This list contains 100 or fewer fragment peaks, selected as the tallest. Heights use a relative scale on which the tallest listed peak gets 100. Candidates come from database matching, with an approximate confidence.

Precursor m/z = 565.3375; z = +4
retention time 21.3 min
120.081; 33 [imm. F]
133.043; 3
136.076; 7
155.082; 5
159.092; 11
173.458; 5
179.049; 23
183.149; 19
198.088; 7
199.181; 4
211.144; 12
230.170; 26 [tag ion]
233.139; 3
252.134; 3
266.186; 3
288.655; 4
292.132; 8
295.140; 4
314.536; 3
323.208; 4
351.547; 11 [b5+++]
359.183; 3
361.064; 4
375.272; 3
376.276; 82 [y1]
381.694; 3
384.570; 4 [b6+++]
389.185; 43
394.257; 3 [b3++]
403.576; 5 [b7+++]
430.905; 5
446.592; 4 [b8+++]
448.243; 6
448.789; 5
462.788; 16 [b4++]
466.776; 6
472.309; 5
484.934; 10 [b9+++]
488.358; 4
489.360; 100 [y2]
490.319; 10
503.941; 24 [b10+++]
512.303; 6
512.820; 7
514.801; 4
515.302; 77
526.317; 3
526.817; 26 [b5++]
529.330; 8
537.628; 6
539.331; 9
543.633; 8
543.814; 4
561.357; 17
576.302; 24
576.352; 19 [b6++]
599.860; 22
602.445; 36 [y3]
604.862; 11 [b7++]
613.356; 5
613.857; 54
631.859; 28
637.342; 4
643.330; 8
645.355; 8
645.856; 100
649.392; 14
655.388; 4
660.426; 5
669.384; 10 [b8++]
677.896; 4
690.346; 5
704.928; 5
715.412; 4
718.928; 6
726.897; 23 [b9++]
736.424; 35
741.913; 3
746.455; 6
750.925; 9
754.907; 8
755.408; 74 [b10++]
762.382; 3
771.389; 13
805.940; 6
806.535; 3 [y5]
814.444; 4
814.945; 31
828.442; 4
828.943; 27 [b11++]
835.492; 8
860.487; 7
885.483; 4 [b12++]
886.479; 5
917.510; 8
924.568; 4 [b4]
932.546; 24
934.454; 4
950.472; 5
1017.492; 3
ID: [+229.1629]-K[+229.1629]AEHQVGEDGFLLK[+229.1629]
Confidence in the match: 90%
Mods: a TMT 6/10/11-plex tag on the N-terminus, a TMT 6/10/11-plex tag on K1 and a TMT 6/10/11-plex tag on K14; Chemical formula: C94[13C]12H171N22[15N]3O28; Error: +7.5 ppm; Intensity explained: 39%; Backbone bonds with an ion: 11 of 13; Residues whose order the peaks leave open: K1-E3

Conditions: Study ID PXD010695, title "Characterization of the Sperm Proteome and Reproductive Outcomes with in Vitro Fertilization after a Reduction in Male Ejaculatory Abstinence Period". Species: Homo sapiens. Sample details: material: sperm from semen; clinical group: normal. The sample was digested using trypsin. Peptides were fragmented with HCD and the spectra were recorded on Orbitrap Fusion.